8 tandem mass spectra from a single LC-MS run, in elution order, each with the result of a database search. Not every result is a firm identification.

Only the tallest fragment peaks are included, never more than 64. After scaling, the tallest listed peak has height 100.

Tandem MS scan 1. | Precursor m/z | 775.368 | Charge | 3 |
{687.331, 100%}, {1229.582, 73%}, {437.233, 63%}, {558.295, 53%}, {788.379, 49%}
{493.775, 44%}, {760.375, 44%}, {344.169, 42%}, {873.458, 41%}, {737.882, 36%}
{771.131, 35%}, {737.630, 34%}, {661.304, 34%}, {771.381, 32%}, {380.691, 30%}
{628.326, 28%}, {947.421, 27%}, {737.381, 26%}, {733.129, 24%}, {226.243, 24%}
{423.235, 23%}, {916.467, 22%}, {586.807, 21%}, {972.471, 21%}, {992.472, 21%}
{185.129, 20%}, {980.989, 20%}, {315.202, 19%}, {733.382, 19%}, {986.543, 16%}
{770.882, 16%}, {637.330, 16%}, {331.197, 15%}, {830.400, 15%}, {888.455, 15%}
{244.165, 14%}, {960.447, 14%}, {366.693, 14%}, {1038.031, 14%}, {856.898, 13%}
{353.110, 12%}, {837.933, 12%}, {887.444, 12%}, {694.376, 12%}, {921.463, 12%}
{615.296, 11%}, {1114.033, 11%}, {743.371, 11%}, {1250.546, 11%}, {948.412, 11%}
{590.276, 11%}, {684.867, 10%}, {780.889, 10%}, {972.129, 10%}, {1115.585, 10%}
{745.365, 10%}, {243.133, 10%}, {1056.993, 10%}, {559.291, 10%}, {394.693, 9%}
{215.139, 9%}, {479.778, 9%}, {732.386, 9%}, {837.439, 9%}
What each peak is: -
What it could be: no confident match

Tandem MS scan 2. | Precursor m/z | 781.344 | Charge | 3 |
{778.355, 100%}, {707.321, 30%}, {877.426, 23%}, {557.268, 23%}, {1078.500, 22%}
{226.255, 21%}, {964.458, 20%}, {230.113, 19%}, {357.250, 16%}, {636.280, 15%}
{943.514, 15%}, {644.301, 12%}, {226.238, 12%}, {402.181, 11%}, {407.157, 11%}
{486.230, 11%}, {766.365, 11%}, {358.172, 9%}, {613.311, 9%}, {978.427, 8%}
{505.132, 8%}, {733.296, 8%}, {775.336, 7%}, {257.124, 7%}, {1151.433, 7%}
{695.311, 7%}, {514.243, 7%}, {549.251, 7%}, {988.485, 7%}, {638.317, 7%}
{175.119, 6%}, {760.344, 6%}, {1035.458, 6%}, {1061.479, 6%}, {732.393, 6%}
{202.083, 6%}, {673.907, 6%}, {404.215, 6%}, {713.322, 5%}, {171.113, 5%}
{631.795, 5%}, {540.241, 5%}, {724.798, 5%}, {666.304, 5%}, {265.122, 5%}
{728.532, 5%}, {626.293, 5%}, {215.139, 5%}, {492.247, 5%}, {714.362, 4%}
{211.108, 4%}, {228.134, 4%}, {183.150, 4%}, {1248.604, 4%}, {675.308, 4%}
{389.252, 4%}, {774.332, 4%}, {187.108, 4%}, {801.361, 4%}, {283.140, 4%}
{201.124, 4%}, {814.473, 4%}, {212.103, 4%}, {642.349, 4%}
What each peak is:
y7: 778.355
y6: 707.321
y8: 877.426
b5: 557.268
y10: 1078.500
y9: 964.458
b2: 230.113
y5: 636.280
b6: 644.301
y3: 402.181
b4: 486.230
y15(2+): 766.365
b3: 358.172
precursor-H2O(3+): 775.336
int. QQ: 257.124
b11: 1151.433
y4: 549.251
y7-H2O: 760.344
y10-NH3: 1061.479
int. NS: 202.083
b7-H3PO4: 713.322
int. GL: 171.113
b5-NH3: 540.241
y2: 265.122
b6-H2O: 626.293
y7-CH4SO: 714.362
int. LN: 228.134
y12: 1248.604
int. SV: 187.108
y2-CH4SO: 201.124
b2-H2O: 212.103
What it could be:
1. TQQQASS(ph)PGEGLNSVAASFHVM(ox) 95%
Chemical formula: C94H149N28O38PS | Calculated mass: 2341.0046 Da | Share of listed intensity explained: 63% | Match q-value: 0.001

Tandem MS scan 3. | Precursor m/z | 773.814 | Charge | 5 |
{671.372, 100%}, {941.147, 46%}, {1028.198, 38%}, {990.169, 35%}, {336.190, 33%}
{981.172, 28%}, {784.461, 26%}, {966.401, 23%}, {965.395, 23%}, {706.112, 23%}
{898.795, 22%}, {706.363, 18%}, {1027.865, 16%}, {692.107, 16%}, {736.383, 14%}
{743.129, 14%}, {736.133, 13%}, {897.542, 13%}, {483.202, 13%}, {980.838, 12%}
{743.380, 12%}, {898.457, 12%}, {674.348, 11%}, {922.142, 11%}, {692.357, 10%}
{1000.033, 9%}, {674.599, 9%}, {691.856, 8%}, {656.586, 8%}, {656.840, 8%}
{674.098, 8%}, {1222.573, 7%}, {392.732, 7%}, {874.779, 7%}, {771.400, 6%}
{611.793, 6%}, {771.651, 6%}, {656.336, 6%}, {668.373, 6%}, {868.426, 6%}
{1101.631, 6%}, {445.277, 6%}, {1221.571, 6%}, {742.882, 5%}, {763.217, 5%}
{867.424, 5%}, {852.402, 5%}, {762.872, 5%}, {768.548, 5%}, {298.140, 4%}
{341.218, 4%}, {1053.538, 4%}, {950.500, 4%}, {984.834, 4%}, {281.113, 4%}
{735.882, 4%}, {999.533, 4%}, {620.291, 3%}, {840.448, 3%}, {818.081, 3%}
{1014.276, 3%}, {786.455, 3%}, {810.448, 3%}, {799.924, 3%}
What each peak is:
y6: 671.372
b25(3+): 941.147
b27(3+) isotope: 1028.198
b26(3+): 990.169
y6(2+): 336.190
y7: 784.461
b23(3+) isotope: 898.795
b27(3+): 1027.865
y8: 897.542
b23(3+): 898.457
b24(3+): 922.142
y7(2+): 392.732
b22(3+): 874.779
y10: 1101.631
y4: 445.277
int. PEA: 298.140
b14(2+): 840.448
b20(3+): 818.081
What it could be:
1. KPENFAKYQAFELIHARW(kyn)AM(ox)LGAAGFIIPEALNK 30%

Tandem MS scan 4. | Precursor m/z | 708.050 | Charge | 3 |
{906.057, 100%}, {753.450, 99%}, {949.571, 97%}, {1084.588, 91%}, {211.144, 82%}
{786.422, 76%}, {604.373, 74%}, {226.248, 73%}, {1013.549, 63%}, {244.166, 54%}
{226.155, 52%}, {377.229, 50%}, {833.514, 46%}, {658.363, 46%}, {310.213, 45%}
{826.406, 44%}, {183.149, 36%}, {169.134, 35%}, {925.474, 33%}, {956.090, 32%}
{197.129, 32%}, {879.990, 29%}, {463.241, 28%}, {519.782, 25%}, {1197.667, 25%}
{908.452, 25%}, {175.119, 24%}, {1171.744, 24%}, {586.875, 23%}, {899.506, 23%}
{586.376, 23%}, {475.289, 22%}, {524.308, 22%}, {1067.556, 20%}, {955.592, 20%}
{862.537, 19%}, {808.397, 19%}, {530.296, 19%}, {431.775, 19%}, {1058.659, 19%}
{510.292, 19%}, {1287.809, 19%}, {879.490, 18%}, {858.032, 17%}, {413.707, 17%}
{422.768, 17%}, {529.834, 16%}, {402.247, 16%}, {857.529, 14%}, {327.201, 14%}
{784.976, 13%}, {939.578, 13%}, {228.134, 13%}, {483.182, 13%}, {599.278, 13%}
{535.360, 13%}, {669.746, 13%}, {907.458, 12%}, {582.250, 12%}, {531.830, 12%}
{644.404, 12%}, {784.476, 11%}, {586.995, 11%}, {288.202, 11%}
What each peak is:
y9: 1084.588
y6: 786.422
y8: 1013.549
y5: 658.363
b8: 826.406
b9: 925.474
y10: 1197.667
b9-NH3: 908.452
y1: 175.119
y7: 899.506
y9-NH3: 1067.556
b8-H2O: 808.397
y3: 402.247
int. VLN: 327.201
b5-NH3: 483.182
b6: 599.278
b9-H2O: 907.458
b6-NH3: 582.250
y2: 288.202
What it could be:
1. QNAN(deam)AVLNVIANLQQQNLR 50%
2. QN(deam)ANAVLNVIANLQQQNLR 50%
Protein: Aspartyl protease AED3 (AED3, O04496) | Residues: 413-431

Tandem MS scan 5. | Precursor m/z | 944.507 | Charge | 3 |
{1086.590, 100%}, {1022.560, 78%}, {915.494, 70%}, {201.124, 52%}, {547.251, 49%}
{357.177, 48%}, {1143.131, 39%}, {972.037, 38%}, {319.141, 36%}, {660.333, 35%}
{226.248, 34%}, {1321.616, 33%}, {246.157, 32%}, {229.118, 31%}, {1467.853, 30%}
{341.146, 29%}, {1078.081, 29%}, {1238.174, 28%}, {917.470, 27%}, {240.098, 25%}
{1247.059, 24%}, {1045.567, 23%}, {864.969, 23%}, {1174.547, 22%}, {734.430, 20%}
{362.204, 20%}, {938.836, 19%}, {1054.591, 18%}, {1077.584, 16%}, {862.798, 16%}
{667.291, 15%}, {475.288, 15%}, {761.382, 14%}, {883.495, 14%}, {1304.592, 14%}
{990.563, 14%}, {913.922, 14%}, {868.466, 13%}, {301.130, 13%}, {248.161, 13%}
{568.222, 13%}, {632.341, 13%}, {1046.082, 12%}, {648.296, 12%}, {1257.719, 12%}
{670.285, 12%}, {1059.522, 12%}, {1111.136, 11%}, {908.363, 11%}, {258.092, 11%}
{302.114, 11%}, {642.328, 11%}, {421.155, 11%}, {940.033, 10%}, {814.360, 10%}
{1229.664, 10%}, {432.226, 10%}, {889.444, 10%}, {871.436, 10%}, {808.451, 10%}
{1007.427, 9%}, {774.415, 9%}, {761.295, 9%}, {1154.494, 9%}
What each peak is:
y20(2+): 1086.590
y19(2+): 1022.560
y17(2+): 915.494
a2: 201.124
b4: 547.251
b3: 357.177
b20(2+): 1143.131
y18(2+): 972.037
int. QW(kyn): 319.141
b5: 660.333
y2: 246.157
b2: 229.118
y14: 1467.853
y20-NH3(2+): 1078.081
y22(2+): 1238.174
y9: 917.470
y10: 1045.567
y16(2+): 864.969
y14(2+): 734.430
precursor-NH3(3+): 938.836
y20-CH4SO(2+): 1054.591
y20-H2O(2+): 1077.584
y7: 761.382
y17-CH4SO(2+): 883.495
y19-CH4SO(2+): 990.563
y23(3+): 868.466
a5: 632.341
y6: 648.296
y12: 1257.719
b5-H2O: 642.328
y18-CH4SO(2+): 940.033
y22-NH3(2+): 1229.664
int. IQW(kyn): 432.226
b7: 889.444
b7-H2O: 871.436
What it could be:
1. DIQW(kyn)LQTITNM(ox)PILVKGVLTGEDAR 90%
Chemical formula: C124H207N33O40S | Calculated mass: 2830.4899 Da | Share of listed intensity explained: 69% | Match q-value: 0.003

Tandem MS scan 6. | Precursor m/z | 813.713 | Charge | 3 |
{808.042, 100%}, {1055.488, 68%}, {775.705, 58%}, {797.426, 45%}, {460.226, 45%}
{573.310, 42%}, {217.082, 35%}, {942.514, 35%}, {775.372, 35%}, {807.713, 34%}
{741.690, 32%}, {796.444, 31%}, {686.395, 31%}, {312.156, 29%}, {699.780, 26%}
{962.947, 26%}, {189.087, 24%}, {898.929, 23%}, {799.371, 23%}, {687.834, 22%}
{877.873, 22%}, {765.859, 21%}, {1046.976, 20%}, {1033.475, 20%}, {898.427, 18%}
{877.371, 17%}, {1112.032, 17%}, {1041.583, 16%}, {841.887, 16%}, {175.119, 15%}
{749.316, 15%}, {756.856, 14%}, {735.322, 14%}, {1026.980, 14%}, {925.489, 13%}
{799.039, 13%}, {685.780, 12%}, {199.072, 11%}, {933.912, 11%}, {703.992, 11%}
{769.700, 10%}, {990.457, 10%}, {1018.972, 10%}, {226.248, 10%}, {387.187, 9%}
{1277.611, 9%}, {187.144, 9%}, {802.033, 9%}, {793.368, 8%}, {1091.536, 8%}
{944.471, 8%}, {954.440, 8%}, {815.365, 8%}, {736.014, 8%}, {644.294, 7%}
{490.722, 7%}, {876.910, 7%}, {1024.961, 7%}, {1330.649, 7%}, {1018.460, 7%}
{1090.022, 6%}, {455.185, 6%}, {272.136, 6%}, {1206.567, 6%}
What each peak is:
precursor-NH3(3+): 808.042
y18(2+): 1055.488
y20(3+) isotope: 775.705
y7-NH3: 797.426
y4: 460.226
y5: 573.310
b2: 217.082
y8: 942.514
y20(3+): 775.372
precursor-H2O(3+): 807.713
y19(3+): 741.690
y6: 686.395
b3-H2O: 312.156
y16(2+): 962.947
a2: 189.087
y15(2+) isotope: 898.929
y18-NH3(2+): 1046.976
y15(2+): 898.427
y19(2+): 1112.032
y9: 1041.583
y14(2+): 841.887
y1: 175.119
y12(2+): 735.322
y17(2+): 1026.980
y8-NH3: 925.489
b2-H2O: 199.072
y18(3+): 703.992
b4: 387.187
y16-NH3(2+): 954.440
b6: 644.294
y17-NH3(2+): 1018.460
y2-NH3: 272.136
What it could be:
1. DTLGQEINVTC(cam)EVQQLLGNNR with a calcium ion in place of two protons (+37.947 Da); the site is not settled 90%
Protein: ATP synthase subunit beta, chloroplastic (atpB, P19366) | Residues: 53-73

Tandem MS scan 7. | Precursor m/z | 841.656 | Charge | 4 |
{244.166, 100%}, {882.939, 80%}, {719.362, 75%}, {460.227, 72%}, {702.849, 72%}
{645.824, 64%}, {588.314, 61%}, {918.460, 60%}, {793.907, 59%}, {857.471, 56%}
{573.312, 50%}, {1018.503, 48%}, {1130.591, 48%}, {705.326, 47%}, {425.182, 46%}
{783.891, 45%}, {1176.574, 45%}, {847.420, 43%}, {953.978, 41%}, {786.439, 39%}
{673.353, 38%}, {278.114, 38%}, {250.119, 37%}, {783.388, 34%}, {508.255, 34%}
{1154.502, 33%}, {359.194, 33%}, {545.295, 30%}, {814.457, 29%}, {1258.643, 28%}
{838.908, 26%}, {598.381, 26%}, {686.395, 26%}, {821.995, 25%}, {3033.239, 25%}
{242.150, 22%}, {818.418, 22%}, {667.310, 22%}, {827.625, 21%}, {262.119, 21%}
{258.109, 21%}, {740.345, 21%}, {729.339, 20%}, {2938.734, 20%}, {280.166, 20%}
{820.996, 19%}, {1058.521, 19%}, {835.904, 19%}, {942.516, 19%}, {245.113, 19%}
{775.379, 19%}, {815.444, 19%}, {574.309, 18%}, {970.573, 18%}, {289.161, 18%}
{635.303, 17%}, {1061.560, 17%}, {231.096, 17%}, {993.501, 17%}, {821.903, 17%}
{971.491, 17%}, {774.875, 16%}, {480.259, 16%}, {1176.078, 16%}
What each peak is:
y15(2+): 882.939
y12(2+): 719.362
y11(2+): 645.824
y10(2+): 588.314
y16(2+): 918.460
y18(2+): 1018.503
y13(2+) isotope: 783.891
y14(2+): 847.420
y17(2+): 953.978
y13(2+): 783.388
b5: 508.255
y14-NH3(2+): 838.908
y5: 598.381
b3: 262.119
b7: 740.345
y13-NH3(2+) isotope: 775.379
y13-NH3(2+): 774.875
a5: 480.259
y21(2+): 1176.078
What it could be:
1. GFGFVTMSSVSEVEAAAQQFN(deam)GYELDGRPLR 90%
Chemical formula: C148H223N39O49S | Calculated mass: 3362.5878 Da | Share of listed intensity explained: 35% | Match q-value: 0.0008

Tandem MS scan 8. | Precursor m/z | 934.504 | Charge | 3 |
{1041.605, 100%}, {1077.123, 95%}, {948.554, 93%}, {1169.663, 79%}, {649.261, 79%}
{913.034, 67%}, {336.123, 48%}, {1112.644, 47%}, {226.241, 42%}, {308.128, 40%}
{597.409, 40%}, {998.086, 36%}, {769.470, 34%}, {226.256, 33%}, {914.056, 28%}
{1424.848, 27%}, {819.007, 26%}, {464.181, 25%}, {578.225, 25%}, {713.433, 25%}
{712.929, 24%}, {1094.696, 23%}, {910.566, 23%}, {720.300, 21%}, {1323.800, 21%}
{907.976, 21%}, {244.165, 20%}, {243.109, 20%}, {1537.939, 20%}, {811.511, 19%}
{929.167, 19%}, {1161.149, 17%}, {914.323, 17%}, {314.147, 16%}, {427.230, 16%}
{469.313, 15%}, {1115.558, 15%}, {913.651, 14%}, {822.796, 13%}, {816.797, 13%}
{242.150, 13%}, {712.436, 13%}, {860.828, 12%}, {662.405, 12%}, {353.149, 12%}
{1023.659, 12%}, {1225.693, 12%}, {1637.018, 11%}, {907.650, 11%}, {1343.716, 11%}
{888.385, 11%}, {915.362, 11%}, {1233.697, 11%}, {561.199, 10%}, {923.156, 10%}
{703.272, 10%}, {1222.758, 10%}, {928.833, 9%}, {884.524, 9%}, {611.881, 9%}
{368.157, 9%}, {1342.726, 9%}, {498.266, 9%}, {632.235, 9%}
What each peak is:
y20(2+): 1041.605
y21(2+): 1077.123
y18(2+): 948.554
y23(2+): 1169.663
b6: 649.261
y17(2+): 913.034
b3: 336.123
y22(2+): 1112.644
a3: 308.128
y5: 597.409
y19(2+): 998.086
y14(2+): 769.470
y13: 1424.848
y15(2+): 819.007
b4: 464.181
b5: 578.225
y13(2+) isotope: 713.433
y13(2+): 712.929
y10: 1094.696
y8: 910.566
b7: 720.300
y12: 1323.800
y2: 244.165
int. QN: 243.109
y14: 1537.939
y7: 811.511
precursor-NH3(3+) isotope: 929.167
y23-NH3(2+): 1161.149
int. QNA: 314.147
int. ALQN: 427.230
y4: 469.313
y24(3+): 822.796
int. LQ: 242.150
y6: 712.436
y12(2+): 662.405
y9: 1023.659
b9-H2O: 888.385
y24(2+): 1233.697
b5-NH3: 561.199
b7-NH3: 703.272
y11: 1222.758
precursor-NH3(3+): 928.833
y16(2+): 884.524
y11(2+): 611.881
b6-NH3: 632.235
What it could be:
1. C(triox)ALQNAASVAGMVLTTQAIVVDKPKPK 85%
Chemical formula: C120H209N33O39S2 | Calculated mass: 2800.4827 Da | Share of listed intensity explained: 81% | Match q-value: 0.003

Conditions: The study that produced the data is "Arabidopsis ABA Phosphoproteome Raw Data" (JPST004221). The sample material stems from Arabidopsis thaliana. The protein sample was treated with trypsin for digestion. Spectra were acquired by HCD fragmentation; the instrument was Q Exactive.